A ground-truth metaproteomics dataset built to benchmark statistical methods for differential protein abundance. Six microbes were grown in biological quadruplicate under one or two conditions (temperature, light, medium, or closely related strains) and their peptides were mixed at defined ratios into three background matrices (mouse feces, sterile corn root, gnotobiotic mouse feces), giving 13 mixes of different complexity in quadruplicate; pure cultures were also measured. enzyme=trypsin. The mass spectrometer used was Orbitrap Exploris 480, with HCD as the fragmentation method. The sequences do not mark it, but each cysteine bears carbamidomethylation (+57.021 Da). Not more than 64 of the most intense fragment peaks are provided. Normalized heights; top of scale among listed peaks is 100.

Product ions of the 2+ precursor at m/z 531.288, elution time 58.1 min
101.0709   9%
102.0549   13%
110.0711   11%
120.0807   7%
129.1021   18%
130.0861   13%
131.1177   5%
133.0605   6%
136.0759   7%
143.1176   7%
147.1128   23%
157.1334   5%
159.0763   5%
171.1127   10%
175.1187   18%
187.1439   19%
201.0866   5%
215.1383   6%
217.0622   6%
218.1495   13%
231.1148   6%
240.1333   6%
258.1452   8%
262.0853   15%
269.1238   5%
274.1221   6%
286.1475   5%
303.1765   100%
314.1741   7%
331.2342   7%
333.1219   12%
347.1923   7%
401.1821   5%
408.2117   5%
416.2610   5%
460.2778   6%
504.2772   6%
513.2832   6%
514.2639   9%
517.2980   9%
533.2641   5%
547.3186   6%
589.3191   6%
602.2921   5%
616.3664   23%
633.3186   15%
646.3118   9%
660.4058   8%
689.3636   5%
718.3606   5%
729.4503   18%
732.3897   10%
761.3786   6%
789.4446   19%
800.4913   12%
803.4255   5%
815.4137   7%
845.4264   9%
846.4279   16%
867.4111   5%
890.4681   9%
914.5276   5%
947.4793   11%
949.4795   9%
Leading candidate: M[Oxidation]NAIVEQLK
ID confidence: firm, 99%
Mods: oxidation on M1 | Chemical formula: C45H80N12O15S | Theoretical neutral mass: 1060.5587 Da | Bonds covered: 6 of 8 | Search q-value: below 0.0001
Labelled peaks:
y1: 147.11
y4: 517.30
y5: 616.37
y6: 729.45
y7: 800.49
y8: 914.53
b2: 262.09
b3: 333.12
y1-H2O: 129.10
y1-NH3: 130.09
b3-CH4SO: 269.12
imm(Q): 101.07
imm(E): 102.05
Likely co-fragmented peptide: LGSAVESLER/2 at m/z 530.79, with b2 171.11, y1 175.12, b3 258.15, y4 504.28, y5 633.32, y6 732.39, y7 803.43, y9 947.48